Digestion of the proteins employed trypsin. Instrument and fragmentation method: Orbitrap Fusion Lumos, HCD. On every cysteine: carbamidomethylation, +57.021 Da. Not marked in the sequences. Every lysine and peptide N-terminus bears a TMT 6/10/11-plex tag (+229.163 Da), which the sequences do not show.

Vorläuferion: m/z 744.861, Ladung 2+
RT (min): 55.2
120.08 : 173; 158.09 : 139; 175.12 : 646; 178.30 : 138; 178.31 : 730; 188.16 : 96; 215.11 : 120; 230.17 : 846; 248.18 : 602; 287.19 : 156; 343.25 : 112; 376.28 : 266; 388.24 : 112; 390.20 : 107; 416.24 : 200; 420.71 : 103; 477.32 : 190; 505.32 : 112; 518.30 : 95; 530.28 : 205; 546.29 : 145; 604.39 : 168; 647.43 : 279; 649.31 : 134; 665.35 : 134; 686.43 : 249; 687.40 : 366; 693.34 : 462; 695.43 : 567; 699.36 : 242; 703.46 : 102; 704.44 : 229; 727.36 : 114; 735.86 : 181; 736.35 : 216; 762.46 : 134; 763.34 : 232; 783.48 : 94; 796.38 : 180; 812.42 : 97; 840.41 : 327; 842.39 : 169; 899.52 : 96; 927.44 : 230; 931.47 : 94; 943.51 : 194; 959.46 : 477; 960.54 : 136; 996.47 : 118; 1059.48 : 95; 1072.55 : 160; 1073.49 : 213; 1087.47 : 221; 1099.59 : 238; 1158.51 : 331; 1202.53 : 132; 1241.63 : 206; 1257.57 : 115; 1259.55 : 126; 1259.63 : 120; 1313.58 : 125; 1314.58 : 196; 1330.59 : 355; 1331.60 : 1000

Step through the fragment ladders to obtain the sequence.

Precursor (2+) at m/z 744.861: neutral mass 1487.707 Da.

y ladder, read from the C-terminal end, beginning with water plus a proton (19.018):
y1 175.12: +156.10 = R
y(n) 649.31: +474.19 = a gap, left open
y(n) 796.38: +147.07 = F
y(n) 1073.49: +277.11 = perhaps N + Y (order unknown)
y(n) 1202.53: +129.04 = E
Whole peptide (MH+) minus the last y ion: 286.18 = G with the terminal +229.16

b-ion ladder, read starting at the N-terminus, from a single proton (1.007):
b1 287.19: +286.18 = G with the terminal +229.16
b2 416.24: +129.05 = E
b3 530.28: +114.04 = N
b4 693.34: +163.06 = Y
b5 840.41: +147.07 = F
b6 927.44: +87.03 = S
b7 1087.47: +160.03 = C(+57.02)
b8 1158.51: +71.04 = A
b9 1257.57: +99.06 = V
Gap from the last b ion to MH+ - H2O: 213.13 = perhaps G + R (order unknown)

From b 1257.57, y 175.12 and the neutral mass: 57.03 = G

The peptide comes out as GENYFSCAVGR, calculated mass 1487.703 Da.

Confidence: 0.99
Fragment matches: 175.12 = y1 | 649.31 = y6 | 796.38 = y7 | 1073.49 = y9 | 1202.53 = y10 | 287.19 = b1 | 416.24 = b2 | 530.28 = b3 | 693.34 = b4 | 840.41 = b5 | 927.44 = b6 | 1087.47 = b7 | 1158.51 = b8 | 1257.57 = b9 | 158.09 = y1-17 | 215.11 = y2-17 | 388.24 = a2 | 665.35 = a4 | 812.42 = a5 | 1059.48 = a7 | 735.86 = precursor-18^2 | 736.35 = precursor-17^2 | 120.08 = Imm-F | 230.17 = cleaved tag